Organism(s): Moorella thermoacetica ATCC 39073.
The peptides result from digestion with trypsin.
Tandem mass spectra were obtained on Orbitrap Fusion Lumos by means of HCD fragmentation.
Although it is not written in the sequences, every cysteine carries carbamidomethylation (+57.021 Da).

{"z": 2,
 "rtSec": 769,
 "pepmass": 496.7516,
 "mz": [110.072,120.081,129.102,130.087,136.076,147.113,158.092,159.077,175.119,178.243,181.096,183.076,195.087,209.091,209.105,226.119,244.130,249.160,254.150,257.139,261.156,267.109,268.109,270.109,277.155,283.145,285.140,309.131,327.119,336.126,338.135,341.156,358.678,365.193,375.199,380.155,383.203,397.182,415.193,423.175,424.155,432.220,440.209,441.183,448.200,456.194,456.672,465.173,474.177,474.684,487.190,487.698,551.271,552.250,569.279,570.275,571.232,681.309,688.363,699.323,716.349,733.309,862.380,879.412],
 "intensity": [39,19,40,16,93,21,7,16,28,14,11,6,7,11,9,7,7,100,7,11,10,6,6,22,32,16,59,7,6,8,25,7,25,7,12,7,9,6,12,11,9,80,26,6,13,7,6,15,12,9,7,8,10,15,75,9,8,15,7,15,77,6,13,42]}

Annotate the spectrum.
y1: 147.113
y2: 261.156
y3: 375.199
y4: 432.220
y5: 569.279
y5^2: 285.140
y6: 716.349
y6^2: 358.678
y7: 879.412
y7^2: 440.209
b2: 277.155
y1-H2O: 129.102
y1-NH3: 130.087
y2-NH3: 244.130
y4-NH3: 415.193
y5-NH3: 552.250
y6-NH3: 699.323
y7-NH3: 862.380
a2: 249.160
HG internal: 195.087
HGN internal: 309.131
HGNN internal: 423.175
YFH internal: 448.200
Imm-H: 110.072
Imm-F: 120.081
Imm-Y: 136.076

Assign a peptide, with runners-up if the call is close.
IYFHGNNK (firm)

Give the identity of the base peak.
It is a2 at m/z 249.160: the first 2 residues (IY), charge 1+, minus CO.

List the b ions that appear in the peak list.
b2.

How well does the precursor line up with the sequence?
Taking 496.7511 as the calculated m/z, the error equals +1.1 ppm.